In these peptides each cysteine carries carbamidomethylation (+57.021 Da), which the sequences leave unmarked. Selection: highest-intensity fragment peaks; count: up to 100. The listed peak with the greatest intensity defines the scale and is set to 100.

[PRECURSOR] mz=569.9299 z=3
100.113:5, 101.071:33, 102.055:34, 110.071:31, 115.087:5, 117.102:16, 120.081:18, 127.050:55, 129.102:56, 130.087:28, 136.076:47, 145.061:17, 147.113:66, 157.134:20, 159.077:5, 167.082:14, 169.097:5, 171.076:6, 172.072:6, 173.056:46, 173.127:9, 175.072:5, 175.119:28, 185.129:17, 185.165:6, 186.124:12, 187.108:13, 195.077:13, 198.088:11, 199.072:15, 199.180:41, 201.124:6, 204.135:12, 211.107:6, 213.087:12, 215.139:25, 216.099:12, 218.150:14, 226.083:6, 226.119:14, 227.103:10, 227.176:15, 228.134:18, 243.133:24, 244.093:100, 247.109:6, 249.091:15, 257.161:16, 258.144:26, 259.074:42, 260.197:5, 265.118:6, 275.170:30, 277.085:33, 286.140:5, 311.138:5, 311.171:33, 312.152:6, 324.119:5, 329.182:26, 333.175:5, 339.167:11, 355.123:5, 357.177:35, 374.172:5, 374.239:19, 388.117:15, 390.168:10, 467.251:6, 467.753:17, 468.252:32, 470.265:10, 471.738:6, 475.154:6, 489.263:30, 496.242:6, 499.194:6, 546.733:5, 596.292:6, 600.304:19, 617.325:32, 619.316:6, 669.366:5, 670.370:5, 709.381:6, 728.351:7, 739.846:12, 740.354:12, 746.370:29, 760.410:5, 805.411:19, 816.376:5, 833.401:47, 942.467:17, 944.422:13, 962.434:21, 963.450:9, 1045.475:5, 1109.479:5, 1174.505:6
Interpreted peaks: immonium Q 101.071 | immonium E 102.055 | y1-18 129.102 | y1-17 130.087 | a2 145.061 | y1 147.113 | b2 173.056 | a3 216.099 | b3-18 226.083 | b3 244.093 | y2-18 257.161 | y2-17 258.144 | y2 275.170 | a4 329.182 | b4-18 339.167 | b4 357.177 | y3 374.239 | int IEM(+15.99) 390.168 | b5 470.265 | y4 489.263 | y9-17(2+) 546.733 | y5-17 600.304 | y5 617.325 | y6-18 728.351 | y6 746.370 | y7-17 816.376 | y7 833.401 | y8-18 944.422 | y8 962.434 | y9-64 1045.475 | y9 1109.479
Best candidate: GDALIEM(+15.99)ESEQDVQK - 0.99
Theoretical neutral mass: 1706.7669 Da
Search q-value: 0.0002
Residues whose order the peaks leave open: G1-D2

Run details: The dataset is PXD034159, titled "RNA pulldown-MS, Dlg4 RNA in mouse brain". The sample derives from Mus musculus. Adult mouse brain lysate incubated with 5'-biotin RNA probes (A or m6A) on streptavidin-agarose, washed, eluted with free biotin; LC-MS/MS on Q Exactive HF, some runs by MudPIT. Recorded for this sample: material: brain lysate; extract: RNA pulldown eluate (biotin elution). Protease: trypsin. The instrument used was Q Exactive HF.